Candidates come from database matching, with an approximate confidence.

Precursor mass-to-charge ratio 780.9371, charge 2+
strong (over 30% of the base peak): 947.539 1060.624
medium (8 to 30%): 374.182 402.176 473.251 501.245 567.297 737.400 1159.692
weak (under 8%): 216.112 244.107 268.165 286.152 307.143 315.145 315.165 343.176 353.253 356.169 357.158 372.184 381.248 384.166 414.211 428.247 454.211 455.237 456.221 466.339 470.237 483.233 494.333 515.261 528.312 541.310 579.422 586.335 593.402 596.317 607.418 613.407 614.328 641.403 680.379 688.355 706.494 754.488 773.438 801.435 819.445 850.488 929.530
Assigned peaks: {"307.143": "y2", "454.211": "y3", "567.297": "y4", "680.379": "y5", "737.400": "y6", "850.488": "y7", "947.539": "y8", "1060.624": "y9", "1159.692": "y10", "402.176": "b4", "501.245": "b5", "614.328": "b6", "384.166": "b4-H2O", "483.233": "b5-H2O", "596.317": "b6-H2O", "374.182": "a4", "473.251": "a5", "586.335": "a6", "216.112": "internal GW-CO", "244.107": "internal GW", "268.165": "internal PIG", "315.145": "internal AGW", "343.176": "internal GWV", "381.248": "internal IPIG", "414.211": "internal AGWV", "494.333": "internal PIGLL", "641.403": "internal PIGLLF"}
ID: SAGWVIPIGLLFC(+57.02)K 99%
Molecular formula: C75H117N17O17S
Mass error: +4.0 ppm
Matched intensity: 88%
Bonds covered: 9 of 13
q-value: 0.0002
Precursor neutral mass: 1559.860 Da
Order not fixed by the main ion series: S1-W4, C13-K14

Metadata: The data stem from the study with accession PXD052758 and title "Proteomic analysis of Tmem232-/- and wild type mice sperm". Sample organism: Mus musculus. Conditions of this sample: material: sperm from caudal epididymis; time: 8 weeks old; multiplexed genotypes: Tmem232 knockout and wild type. The protease here was trypsin. Instrument of acquisition: timsTOF Pro. Fragments with a clear isotope pattern were recalculated as singly charged ions.